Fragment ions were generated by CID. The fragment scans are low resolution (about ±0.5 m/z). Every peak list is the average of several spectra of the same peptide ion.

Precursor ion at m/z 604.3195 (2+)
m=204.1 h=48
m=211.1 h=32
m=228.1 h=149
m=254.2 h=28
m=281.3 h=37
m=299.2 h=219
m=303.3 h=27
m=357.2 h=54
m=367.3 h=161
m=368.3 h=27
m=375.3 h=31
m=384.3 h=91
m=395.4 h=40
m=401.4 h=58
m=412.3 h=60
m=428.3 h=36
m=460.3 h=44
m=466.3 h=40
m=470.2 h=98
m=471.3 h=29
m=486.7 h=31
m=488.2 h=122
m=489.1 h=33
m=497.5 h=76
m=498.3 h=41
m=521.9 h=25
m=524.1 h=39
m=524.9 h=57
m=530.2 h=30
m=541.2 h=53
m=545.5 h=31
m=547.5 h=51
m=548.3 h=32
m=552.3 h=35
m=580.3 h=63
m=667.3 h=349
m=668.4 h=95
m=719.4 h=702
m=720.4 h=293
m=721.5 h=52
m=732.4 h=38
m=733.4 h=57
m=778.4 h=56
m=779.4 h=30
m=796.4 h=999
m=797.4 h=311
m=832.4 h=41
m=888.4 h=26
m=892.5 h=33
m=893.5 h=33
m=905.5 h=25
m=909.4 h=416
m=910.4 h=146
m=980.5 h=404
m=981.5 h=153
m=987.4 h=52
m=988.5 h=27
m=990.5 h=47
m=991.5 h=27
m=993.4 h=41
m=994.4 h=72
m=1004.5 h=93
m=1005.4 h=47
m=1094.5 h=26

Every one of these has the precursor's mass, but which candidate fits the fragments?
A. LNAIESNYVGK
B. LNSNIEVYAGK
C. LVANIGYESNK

Answer: A

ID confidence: 99%
Ions assigned:
- y2, 204.1
- y3, 303.3
- y4, 466.3
- y5, 580.3
- y6, 667.3
- y7, 796.4
- y8, 909.4
- y9, 980.5
- y10, 1094.5
- b2, 228.1
- b3, 299.2
- b4, 412.3
- b5, 541.2
- b8, 905.5
- b9, 1004.5
- y7-18, 778.4
- y8-17, 892.5
- b2-17, 211.1
- b3-18, 281.3
- b8-17, 888.4
- b9-17, 987.4
- a4, 384.3
- y6+i, 668.4
- y7+i, 797.4
- y8+i, 910.4
- y9+i, 981.5
- b9-17+i, 988.5
- b9+i, 1005.4